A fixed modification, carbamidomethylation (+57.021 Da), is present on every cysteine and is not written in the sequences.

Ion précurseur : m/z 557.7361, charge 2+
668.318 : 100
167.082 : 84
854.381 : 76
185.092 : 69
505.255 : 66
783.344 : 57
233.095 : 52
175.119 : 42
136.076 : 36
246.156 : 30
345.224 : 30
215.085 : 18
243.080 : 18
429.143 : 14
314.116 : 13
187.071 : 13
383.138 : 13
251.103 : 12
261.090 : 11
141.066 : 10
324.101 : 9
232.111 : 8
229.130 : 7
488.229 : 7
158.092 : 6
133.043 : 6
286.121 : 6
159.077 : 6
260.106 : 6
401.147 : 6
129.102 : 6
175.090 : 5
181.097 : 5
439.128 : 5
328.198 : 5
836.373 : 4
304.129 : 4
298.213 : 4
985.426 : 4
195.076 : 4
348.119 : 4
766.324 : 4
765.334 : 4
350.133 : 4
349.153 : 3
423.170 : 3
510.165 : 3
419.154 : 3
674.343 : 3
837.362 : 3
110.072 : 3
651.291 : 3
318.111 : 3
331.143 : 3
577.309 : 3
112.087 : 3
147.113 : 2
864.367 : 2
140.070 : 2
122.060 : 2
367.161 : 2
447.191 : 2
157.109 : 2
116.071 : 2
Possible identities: {"EMADYCVAR": "99%"}
Calculated mass: 1113.4583 Da; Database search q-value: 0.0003; Precursor neutral mass: 1113.458 Da
Fragment annotation: y1 at 175.119, y2 at 246.156, y3 at 345.224, y4 at 505.255, y5 at 668.318, y6 at 783.344, y7 at 854.381, y8 at 985.426, b2 at 261.090, y1-18 at 157.109, y1-17 at 158.092, y2-17 at 229.130, y3-17 at 328.198, y4-17 at 488.229, y5-17 at 651.291, y6-18 at 765.334, y6-17 at 766.324, y7-18 at 836.373, y7-17 at 837.362, b2-18 at 243.080, b3-18 at 314.116, b4-18 at 429.143, a2 at 233.095, a3 at 304.129, internal AD-28 at 159.077, internal AD at 187.071, internal CV-28 at 232.111, internal CV at 260.106, internal MAD at 318.111, internal YC at 324.101, internal CVA at 331.143, internal ADY at 350.133, internal YCV at 423.170, internal DYC at 439.128, internal ADYC at 510.165, imm(R-17) at 112.087, imm(C(cam)) at 133.043, imm(Y) at 136.076

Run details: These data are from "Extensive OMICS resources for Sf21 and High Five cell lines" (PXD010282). Species listed for the study: Spodoptera frugiperda and Trichoplusia ni. Sample conditions: strain: Sf21; material: cells; extract: tryptic peptides, high pH reversed-phase prefractionated; method: MaxQuant Andromeda peak list, HCD FTMS. Cleavage enzyme: trypsin. The peak lists were processed by MaxQuant, which moves fragments of known charge to their 1+ m/z.